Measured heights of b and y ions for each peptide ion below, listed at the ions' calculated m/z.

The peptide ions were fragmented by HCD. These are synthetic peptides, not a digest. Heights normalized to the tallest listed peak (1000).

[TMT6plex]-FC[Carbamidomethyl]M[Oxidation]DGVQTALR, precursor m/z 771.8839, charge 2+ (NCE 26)
<peaks>
	mz[175.12]=375 = y1
	mz[377.24]=125 = b1
	mz[583.77]=125 = y10++
	mz[744.44]=1000 = y7
	mz[799.33]=500 = b4
</peaks>

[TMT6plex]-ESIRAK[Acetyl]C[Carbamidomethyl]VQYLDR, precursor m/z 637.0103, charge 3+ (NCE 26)
<peaks>
	mz[175.12]=1000 = y1
	mz[290.15]=30 = y2
	mz[358.22]=90 = b4++
	mz[359.21]=70 = b1
	mz[393.74]=20 = b5++
	mz[403.23]=30 = y3
	mz[446.24]=20 = b2
	mz[478.79]=30 = b6++
	mz[558.81]=60 = b7++
	mz[559.33]=50 = b3
	mz[566.29]=50 = y4
	mz[608.34]=100 = b8++
	mz[672.37]=300 = b9++
	mz[694.35]=80 = y5
	mz[753.90]=220 = b10++
	mz[775.91]=60 = y12++
	mz[786.47]=70 = b5
	mz[793.42]=50 = y6
	mz[810.44]=130 = b11++
	mz[867.96]=920 = b12++
	mz[953.45]=70 = y7
</peaks>

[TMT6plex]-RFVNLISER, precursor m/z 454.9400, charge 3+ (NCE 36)
<peaks>
	mz[175.12]=810 = y1
	mz[193.64]=260 = b1++
	mz[267.17]=70 = b2++
	mz[304.16]=80 = y2
	mz[316.71]=40 = b3++
	mz[373.73]=590 = b4++
	mz[386.27]=70 = b1
	mz[391.19]=1000 = y3
	mz[430.27]=520 = b5++
	mz[486.81]=280 = b6++
	mz[504.28]=810 = y4
	mz[530.33]=220 = b7++
	mz[533.34]=30 = b2
	mz[594.85]=180 = b8++
	mz[617.36]=390 = y5
	mz[731.40]=400 = y6
	mz[746.45]=290 = b4
	mz[830.47]=120 = y7
	mz[859.54]=210 = b5
	mz[972.62]=30 = b6
	mz[977.54]=170 = y8
	mz[1059.65]=20 = b7
</peaks>

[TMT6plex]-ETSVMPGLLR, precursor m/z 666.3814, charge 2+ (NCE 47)
<peaks>
	mz[175.12]=1000 = y1
	mz[288.20]=110 = y2
	mz[359.21]=360 = b1
	mz[401.29]=40 = y3
	mz[460.26]=230 = b2
	mz[547.29]=780 = b3
	mz[555.36]=240 = y5
	mz[646.36]=740 = b4
	mz[686.40]=110 = y6
	mz[777.40]=430 = b5
	mz[785.47]=30 = y7
	mz[872.50]=60 = y8
	mz[874.45]=30 = b6
	mz[931.48]=150 = b7
	mz[973.55]=110 = y9
</peaks>

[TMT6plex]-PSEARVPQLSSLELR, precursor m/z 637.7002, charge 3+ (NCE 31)
<peaks>
	mz[175.12]=160 = y1
	mz[288.20]=580 = y2
	mz[385.72]=120 = b5++
	mz[414.26]=20 = b2
	mz[435.26]=40 = b6++
	mz[521.80]=80 = y9++
	mz[543.30]=190 = b3
	mz[547.81]=30 = b8++
	mz[571.33]=10 = y10++
	mz[604.35]=30 = b9++
	mz[614.33]=20 = b4
	mz[617.36]=30 = y5
	mz[647.87]=30 = b10++
	mz[684.90]=350 = y12++
	mz[691.39]=80 = b11++
	mz[704.39]=60 = y6
	mz[747.93]=120 = b12++
	mz[749.42]=10 = y13++
	mz[792.94]=20 = y14++
	mz[812.45]=1000 = b13++
	mz[817.48]=50 = y7
	mz[868.99]=160 = b14++
	mz[869.50]=130 = b6
	mz[945.54]=20 = y8
	mz[1042.59]=140 = y9
	mz[1141.66]=30 = y10
</peaks>

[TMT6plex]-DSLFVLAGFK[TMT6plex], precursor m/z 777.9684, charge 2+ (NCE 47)
<peaks>
	mz[345.20]=760 = b1
	mz[376.28]=500 = y1
	mz[432.23]=950 = b2
	mz[523.34]=110 = y2
	mz[545.31]=950 = b3
	mz[580.37]=250 = y3
	mz[651.40]=220 = y4
	mz[692.38]=1000 = b4
	mz[764.49]=130 = y5
	mz[791.45]=360 = b5
	mz[863.56]=30 = y6
	mz[904.53]=140 = b6
	mz[975.57]=40 = b7
</peaks>

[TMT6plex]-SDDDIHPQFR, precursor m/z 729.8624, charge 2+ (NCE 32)
<peaks>
	mz[175.12]=480 = y1
	mz[317.20]=100 = b1
	mz[322.19]=90 = y2
	mz[432.23]=330 = b2
	mz[450.25]=40 = y3
	mz[456.72]=50 = b6++
	mz[569.27]=100 = b8++
	mz[642.81]=50 = b9++
	mz[662.28]=1000 = b4
	mz[684.36]=140 = y5
	mz[775.37]=330 = b5
	mz[797.44]=770 = y6
	mz[912.43]=810 = b6
	mz[1027.50]=250 = y8
	mz[1142.52]=90 = y9
</peaks>

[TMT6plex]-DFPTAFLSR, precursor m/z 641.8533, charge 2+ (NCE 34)
<peaks>
	mz[175.12]=610 = y1
	mz[262.15]=90 = y2
	mz[345.20]=1000 = b1
	mz[375.24]=60 = y3
	mz[396.22]=10 = y7++
	mz[492.27]=490 = b2
	mz[522.30]=50 = y4
	mz[589.32]=40 = b3
	mz[593.34]=60 = y5
	mz[690.37]=100 = b4
	mz[694.39]=50 = y6
	mz[761.40]=460 = b5
	mz[791.44]=490 = y7
	mz[908.47]=360 = b6
	mz[938.51]=520 = y8
	mz[1021.56]=140 = b7
	mz[1108.59]=100 = b8
</peaks>

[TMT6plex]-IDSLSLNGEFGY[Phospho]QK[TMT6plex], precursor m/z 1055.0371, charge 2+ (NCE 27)
<peaks>
	mz[343.25]=340 = b1
	mz[376.28]=410 = y1
	mz[458.28]=1000 = b2
	mz[504.33]=140 = y2
	mz[545.31]=190 = b3
	mz[658.40]=410 = b4
	mz[745.43]=230 = b5
	mz[804.39]=170 = y4
	mz[858.51]=300 = b6
	mz[951.45]=270 = y5
	mz[972.56]=270 = b7
	mz[1137.52]=200 = y7
	mz[1158.62]=190 = b9
	mz[1251.56]=170 = y8
	mz[1364.64]=80 = y9
	mz[1451.68]=150 = y10
	mz[1651.79]=210 = y12
</peaks>